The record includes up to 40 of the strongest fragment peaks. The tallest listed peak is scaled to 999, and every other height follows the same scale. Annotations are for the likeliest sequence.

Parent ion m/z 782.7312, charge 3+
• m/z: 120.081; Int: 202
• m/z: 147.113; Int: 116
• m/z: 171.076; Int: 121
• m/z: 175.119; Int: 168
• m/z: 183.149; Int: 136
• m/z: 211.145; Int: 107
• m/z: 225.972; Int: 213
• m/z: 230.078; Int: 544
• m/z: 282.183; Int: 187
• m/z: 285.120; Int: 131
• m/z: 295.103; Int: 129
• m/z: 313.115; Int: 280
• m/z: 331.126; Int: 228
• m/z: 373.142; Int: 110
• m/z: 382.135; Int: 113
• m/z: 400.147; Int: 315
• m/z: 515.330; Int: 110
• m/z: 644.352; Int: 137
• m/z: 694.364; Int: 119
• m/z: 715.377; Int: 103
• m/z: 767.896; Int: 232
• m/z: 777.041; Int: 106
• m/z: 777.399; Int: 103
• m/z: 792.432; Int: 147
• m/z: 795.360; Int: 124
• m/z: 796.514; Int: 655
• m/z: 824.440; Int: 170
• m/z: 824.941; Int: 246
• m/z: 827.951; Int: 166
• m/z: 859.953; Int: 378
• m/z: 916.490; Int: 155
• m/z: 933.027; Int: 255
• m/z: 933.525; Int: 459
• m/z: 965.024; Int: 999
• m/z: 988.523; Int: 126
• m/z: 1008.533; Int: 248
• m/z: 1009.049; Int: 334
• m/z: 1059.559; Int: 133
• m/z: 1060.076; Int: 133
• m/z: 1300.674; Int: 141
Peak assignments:
ion	m/z
imm(F)	120.08
y1	175.12
internal PL-CO	183.15
internal PL	211.15
b2	230.08
internal PLA	282.18
b3-H2O	313.12
b3	331.13
b4-H2O	400.15
y4	515.33
y12++	694.36
y13++	767.90
y7	796.51
y14++	824.44
y14++ 13C	824.94
y15++	859.95
y16++	916.49
y17-CH4SO++	933.03
y17-CH4SO++ 13C	933.53
y17++	965.02
y18++	1008.53
y11	1300.67
Peptide call: DNTSPLALFSGM[Oxidation]HYPLAQLVR
ID confidence: 90%
Formula: C105H164N28O31S
Error: -5.1 ppm
Intensity explained: 71%
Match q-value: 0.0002
Observed mass: 2345.172 Da
Order not shown by the fragments: D1-N2, G11-Y14, P15-A17, Q18-V20

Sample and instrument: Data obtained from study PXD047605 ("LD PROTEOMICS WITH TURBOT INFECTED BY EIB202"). Organism of origin: Scophthalmus maximus. Recorded for this sample: material: liver lipid droplets; time: 48 hours post-injection; treatment: PBS injection (control). Cleaved with trypsin. How were the spectra acquired? On Q Exactive HF, using HCD.